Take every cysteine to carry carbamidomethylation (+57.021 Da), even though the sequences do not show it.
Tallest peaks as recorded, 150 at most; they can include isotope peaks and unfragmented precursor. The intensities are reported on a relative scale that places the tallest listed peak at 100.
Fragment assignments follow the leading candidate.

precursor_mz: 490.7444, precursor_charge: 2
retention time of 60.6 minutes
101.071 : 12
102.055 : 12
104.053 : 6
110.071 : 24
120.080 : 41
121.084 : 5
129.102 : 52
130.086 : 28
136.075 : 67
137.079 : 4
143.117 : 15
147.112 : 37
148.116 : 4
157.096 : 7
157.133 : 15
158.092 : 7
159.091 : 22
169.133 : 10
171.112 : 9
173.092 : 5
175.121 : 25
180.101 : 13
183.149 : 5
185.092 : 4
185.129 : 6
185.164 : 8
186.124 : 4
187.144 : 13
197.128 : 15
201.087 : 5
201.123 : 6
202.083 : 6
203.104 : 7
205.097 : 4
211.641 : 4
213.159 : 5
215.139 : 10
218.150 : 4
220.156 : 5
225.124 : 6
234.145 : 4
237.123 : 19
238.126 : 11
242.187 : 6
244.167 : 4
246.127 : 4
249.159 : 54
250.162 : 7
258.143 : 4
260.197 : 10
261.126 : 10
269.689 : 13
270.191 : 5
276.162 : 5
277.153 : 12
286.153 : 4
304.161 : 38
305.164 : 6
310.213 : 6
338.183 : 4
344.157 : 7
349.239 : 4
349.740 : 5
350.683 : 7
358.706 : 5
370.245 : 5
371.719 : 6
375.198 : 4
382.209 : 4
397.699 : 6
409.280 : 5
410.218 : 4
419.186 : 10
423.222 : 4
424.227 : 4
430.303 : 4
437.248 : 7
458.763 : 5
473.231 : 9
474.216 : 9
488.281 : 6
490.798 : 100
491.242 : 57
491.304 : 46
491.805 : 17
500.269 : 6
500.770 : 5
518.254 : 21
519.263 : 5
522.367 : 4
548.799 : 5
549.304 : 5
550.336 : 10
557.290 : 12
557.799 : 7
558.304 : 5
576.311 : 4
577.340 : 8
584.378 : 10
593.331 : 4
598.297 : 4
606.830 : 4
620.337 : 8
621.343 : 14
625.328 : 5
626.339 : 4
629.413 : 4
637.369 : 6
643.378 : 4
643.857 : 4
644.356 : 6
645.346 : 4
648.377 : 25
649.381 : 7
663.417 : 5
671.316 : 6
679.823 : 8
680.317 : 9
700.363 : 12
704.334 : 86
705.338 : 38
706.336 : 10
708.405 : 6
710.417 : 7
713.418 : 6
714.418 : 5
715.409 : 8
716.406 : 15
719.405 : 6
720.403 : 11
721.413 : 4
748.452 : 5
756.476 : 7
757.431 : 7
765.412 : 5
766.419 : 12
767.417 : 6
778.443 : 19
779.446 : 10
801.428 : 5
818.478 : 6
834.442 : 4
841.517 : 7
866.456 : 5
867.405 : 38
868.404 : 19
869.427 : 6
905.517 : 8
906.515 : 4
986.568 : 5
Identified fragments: 175.121 (y1 +R) | 304.161 (y2 +E) | 419.186 (y3 +D) | 518.254 (y4 +V) | 704.334 (y5 +W) | 867.405 (y6 +Y) | 277.153 (b2 +IY) | 158.092 (y1-NH3) | 286.153 (y2-H2O) | 344.157 (y5-NH3++) | 249.159 (a2) | 102.055 (E immonium) | 136.075 (Y immonium) | 159.091 (W immonium) | 137.079 (Y immonium isotope) | 250.162 (a2 isotope) | 305.164 (y2 isotope) | 705.338 (y5 isotope) | 706.336 (y5 2nd isotope) | 868.404 (y6 isotope)
Interpretation: IYWVDER
Reliability: 98%
Modified residues: none
Formula: C46H65N11O13
Monoisotopic mass: 979.4763 Da
Precursor mass error: -2.1 ppm

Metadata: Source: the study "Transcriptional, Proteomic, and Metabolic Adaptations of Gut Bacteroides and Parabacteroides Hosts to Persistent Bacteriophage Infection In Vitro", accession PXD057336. Proteolysis was carried out with trypsin. The measurements used Orbitrap Exploris 480 as the mass spectrometer and HCD for fragmentation.